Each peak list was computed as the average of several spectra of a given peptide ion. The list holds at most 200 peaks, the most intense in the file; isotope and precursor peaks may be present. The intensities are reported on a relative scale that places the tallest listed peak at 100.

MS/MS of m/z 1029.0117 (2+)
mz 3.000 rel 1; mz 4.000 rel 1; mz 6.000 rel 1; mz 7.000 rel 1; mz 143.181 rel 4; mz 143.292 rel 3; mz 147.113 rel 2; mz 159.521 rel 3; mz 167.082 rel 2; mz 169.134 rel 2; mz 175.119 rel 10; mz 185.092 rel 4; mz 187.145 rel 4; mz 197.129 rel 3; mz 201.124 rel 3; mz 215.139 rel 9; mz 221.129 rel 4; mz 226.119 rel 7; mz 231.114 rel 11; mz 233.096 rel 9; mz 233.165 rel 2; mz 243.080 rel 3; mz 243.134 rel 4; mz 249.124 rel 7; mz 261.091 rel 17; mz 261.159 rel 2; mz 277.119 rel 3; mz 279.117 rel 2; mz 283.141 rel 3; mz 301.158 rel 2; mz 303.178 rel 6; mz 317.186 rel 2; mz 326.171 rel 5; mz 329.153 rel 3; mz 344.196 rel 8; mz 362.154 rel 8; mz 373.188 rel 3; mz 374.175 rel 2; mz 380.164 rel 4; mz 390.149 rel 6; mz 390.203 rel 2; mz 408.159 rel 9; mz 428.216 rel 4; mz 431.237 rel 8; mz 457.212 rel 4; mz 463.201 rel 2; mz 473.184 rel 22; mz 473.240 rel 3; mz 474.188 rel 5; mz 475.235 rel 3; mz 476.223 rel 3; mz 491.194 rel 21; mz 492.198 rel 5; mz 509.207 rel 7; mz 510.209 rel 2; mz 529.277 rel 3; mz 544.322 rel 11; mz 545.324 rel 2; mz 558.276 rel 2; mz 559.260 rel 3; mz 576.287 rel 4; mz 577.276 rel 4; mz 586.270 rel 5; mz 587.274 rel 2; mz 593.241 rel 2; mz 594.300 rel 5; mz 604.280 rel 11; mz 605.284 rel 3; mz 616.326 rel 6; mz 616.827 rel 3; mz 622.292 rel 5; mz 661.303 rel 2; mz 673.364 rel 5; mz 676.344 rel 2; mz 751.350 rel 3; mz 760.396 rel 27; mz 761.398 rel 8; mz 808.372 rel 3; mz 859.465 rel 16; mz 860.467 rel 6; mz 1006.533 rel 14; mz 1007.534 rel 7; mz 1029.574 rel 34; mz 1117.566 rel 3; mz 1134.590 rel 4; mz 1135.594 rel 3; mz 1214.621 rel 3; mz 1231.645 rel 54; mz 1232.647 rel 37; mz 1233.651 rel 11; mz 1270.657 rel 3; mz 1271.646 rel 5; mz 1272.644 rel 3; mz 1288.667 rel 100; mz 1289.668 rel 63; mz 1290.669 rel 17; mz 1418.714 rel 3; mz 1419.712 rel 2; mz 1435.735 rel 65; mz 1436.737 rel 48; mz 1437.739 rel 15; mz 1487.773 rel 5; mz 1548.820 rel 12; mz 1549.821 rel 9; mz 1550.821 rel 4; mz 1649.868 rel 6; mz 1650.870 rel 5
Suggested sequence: EMFTLFGPQFVSELQQR [near certain, 99%]
Mods: none; Theoretical neutral mass: 2056.0088 Da; Cleavages seen: 15 of 16
Fragment matches: y_1 at 175.119, internal TL-CO at 187.145, internal TL-H2O at 197.129, internal TL at 215.139, internal FT-CO at 221.129, internal PQ at 226.119, internal FT-H2O at 231.114, a_2 at 233.096, internal LF-CO at 233.165, b_2-H2O at 243.080, internal EL at 243.134, internal FT at 249.124, b_2 at 261.091, internal LF at 261.159, internal MF at 279.117, internal GPQ at 283.141, y_2 at 303.178, internal PQF at 373.188, a_3 at 380.164, b_3-H2O at 390.149, b_3 at 408.159, y_3 at 431.237, b_4-H2O at 491.194, b_4-H2O isotope at 492.198, b_4 at 509.207, b_4 isotope at 510.209, y_4 at 544.322, y_4 isotope at 545.324, a_5 at 594.300, b_5-H2O at 604.280, b_5-H2O isotope at 605.284, y_10^2 at 616.326, y_10^2 isotope at 616.827, b_5 at 622.292, y_5 at 673.364, b_6-H2O at 751.350, y_6 at 760.396, y_6 isotope at 761.398, b_7-H2O at 808.372, y_7 at 859.465, y_7 isotope at 860.467, y_8 at 1006.533, y_8 isotope at 1007.534, y_9-NH3 at 1117.566, y_9 at 1134.590, y_9 isotope at 1135.594, y_10-NH3 at 1214.621, y_10 at 1231.645, y_10 isotope at 1232.647, y_10 2nd isotope at 1233.651, y_11-H2O at 1270.657, y_11-NH3 at 1271.646, y_11-NH3 isotope at 1272.644, y_11 at 1288.667, y_11 isotope at 1289.668, y_11 2nd isotope at 1290.669, y_12-NH3 at 1418.714, y_12-NH3 isotope at 1419.712, y_12 at 1435.735, y_12 isotope at 1436.737, y_12 2nd isotope at 1437.739, y_13 at 1548.820, y_13 isotope at 1549.821, y_13 2nd isotope at 1550.821, y_14 at 1649.868, y_14 isotope at 1650.870

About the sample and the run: Organism: Escherichia coli. The method of fragmentation was HCD.